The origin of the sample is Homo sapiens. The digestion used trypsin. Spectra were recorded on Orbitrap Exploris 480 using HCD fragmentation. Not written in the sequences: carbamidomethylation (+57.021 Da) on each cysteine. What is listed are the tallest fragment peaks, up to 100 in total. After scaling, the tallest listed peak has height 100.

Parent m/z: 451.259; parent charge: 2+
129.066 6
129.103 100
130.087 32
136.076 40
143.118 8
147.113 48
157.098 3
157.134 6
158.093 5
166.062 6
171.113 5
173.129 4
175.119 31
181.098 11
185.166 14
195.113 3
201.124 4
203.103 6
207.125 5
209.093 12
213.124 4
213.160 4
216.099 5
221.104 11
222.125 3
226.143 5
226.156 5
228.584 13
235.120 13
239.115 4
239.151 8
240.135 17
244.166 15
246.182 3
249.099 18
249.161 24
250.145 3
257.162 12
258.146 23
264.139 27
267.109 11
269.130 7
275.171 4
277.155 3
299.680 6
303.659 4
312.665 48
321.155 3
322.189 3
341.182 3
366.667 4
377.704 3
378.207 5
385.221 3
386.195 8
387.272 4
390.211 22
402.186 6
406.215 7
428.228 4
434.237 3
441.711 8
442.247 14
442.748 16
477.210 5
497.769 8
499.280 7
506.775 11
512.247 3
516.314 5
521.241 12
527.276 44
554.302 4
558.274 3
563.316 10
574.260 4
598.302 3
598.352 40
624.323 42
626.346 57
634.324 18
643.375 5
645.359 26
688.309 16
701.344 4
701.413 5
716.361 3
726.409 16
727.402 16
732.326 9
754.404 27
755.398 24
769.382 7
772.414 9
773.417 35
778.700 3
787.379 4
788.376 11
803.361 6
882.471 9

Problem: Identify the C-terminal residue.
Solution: Arginine (R).

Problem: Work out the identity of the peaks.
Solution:
175.119	y1 +R
387.272	y3 +VL
516.314	y4 +E
645.359	y5 +E
773.417	y6 +Q
257.162	b2 +KQ
727.402	b6
158.093	y1-17
250.145	y4-17^2
378.207	y6-18^2
239.151	b2-18
240.135	b2-17
442.748	p-17^2

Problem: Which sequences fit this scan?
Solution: KQEEVLR, probability 98%

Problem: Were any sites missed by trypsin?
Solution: 1 in total, after K1.

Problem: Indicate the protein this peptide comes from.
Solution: Endoribonuclease Dicer (DICER1, Q9UPY3), residues 500 to 506.